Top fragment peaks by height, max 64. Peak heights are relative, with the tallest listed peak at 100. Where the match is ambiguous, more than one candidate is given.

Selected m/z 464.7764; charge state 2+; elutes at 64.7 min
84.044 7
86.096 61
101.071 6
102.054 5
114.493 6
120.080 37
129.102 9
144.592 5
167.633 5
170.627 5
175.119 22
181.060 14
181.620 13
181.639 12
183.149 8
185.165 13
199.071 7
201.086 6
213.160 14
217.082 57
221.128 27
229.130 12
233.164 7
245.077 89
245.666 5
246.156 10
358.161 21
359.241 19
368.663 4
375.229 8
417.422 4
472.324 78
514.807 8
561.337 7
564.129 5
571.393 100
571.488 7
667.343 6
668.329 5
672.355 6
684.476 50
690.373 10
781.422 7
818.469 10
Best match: DEIVLIAR [0.99]
Elemental formula: C41H73N11O13; Calculated mass: 927.5389 Da; Precursor error: -0.7 ppm; Cleavages seen: 6 of 7; Measured neutral mass: 927.538 Da; Order not fixed by the main ion series: D1-E2
Interpreted peaks: 84.044 E-18 immonium | 86.096 L/I immonium | 102.054 E immonium | 175.119 y(1) | 185.165 internal IV-28 | 213.160 internal IV | 217.082 a(2) | 229.130 y(2)-17 | 245.077 b(2) | 246.156 y(2) | 358.161 b(3) | 359.241 y(3) | 472.324 y(4) | 571.393 y(5) | 684.476 y(6)

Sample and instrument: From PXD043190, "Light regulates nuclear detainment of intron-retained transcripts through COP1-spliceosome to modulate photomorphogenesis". In terms of species, the sample is from Arabidopsis thaliana. Conditions of this sample: genotype: DCS2 overexpression (YFP tag); treatment: immunoprecipitation bait DCS2 (YFP tag). The proteins underwent trypsin digestion. Recorded with HCD fragmentation (instrument: Orbitrap Fusion).